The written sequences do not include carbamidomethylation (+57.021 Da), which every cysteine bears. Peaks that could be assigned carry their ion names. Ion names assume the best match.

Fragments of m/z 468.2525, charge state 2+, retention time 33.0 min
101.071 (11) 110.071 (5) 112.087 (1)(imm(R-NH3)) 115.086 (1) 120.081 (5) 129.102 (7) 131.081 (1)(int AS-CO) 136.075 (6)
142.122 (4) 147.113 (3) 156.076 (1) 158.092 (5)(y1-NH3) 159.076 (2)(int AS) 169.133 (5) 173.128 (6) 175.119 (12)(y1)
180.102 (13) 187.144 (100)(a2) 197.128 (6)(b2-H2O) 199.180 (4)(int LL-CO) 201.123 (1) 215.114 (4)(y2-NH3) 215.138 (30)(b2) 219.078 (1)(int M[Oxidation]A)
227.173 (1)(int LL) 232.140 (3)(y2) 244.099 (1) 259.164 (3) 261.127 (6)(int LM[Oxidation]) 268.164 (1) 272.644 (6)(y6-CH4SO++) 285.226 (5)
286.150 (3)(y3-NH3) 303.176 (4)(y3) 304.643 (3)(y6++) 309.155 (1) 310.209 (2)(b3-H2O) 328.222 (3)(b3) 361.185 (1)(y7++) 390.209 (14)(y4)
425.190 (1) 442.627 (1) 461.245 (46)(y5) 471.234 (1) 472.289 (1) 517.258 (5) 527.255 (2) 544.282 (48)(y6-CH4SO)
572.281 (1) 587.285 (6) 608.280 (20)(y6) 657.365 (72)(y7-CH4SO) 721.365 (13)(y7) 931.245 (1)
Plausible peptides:
* TLLM[Oxidation]ASAGR, 99%
PTMs: oxidation on M4; Theoretical neutral mass: 934.4906 Da; Error: -0.2 ppm; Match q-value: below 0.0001; From protein: RNA-binding protein KhpA (khpA, A0AA87NLF9); Protein positions: 58-66; Observed mass: 934.490 Da; Order not fixed by the main ion series: T1-L2

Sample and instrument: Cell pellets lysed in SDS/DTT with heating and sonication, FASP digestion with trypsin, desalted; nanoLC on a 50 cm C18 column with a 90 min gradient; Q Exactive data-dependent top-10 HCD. Experimental condition: material: cell pellet. Peptides were generated by digestion with trypsin. The instrument was Q Exactive.